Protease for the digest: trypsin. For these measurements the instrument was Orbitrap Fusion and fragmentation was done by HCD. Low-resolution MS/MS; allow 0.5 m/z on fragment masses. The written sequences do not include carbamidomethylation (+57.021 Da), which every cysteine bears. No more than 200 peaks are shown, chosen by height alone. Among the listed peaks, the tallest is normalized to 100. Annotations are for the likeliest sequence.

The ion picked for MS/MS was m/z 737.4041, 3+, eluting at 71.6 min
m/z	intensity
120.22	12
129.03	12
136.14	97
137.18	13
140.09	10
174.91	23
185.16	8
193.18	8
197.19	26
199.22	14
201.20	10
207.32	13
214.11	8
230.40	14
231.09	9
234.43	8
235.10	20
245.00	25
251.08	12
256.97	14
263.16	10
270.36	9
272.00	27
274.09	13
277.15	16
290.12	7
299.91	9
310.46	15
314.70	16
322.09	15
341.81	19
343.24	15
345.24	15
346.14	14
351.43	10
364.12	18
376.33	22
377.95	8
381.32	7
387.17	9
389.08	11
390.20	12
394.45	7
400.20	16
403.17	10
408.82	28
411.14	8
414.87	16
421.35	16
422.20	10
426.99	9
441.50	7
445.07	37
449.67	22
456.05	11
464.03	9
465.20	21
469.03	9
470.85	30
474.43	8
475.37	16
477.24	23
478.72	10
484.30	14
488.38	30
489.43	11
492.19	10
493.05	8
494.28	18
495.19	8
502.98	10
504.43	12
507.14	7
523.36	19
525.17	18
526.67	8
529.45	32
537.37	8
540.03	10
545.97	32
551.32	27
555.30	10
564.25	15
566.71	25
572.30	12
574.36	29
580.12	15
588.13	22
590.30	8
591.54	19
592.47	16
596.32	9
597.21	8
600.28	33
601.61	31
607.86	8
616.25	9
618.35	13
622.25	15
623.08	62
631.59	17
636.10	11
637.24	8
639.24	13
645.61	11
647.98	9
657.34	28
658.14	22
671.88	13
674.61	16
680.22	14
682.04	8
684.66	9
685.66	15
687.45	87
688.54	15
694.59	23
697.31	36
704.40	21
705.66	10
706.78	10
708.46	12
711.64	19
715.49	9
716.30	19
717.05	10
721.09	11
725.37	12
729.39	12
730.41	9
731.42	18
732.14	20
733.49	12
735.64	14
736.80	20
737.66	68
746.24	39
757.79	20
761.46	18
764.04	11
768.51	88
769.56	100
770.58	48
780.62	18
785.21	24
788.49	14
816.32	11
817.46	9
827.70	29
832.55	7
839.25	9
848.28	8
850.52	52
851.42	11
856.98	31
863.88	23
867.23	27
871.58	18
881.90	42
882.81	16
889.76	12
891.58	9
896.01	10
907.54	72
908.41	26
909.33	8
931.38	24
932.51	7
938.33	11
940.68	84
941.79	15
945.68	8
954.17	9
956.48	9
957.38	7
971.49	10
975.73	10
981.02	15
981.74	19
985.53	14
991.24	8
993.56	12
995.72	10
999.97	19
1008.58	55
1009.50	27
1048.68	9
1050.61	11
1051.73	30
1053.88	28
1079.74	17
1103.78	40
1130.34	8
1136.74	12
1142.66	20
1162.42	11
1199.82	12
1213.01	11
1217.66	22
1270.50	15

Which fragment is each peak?
136.14 immonium Y; 529.45 y4; 600.28 y5; 631.59 b6; 636.10 y11^2; 687.45 y6; 688.54 y6 iso1; 827.70 b8; 850.52 y7; 851.42 y7 iso1; 907.54 y8; 908.41 y8 iso1; 940.68 b9; 941.79 b9 iso1; 1008.58 y9; 1009.50 y9 iso1; 1103.78 b10

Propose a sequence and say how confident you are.
VLHPALPVIYVTGYSAEQPR
Chance of being right: 0.99

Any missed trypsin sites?
The peptide contains none.

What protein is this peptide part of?
Response regulator (BK022_15040, A0A1S1NZ69), residues 74 to 93; number of other genes with the same peptide: 1.

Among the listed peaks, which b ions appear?
b6, b8, b9 and b10.

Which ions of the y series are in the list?
y4, y5, y6, y7, y8, y9 and y11.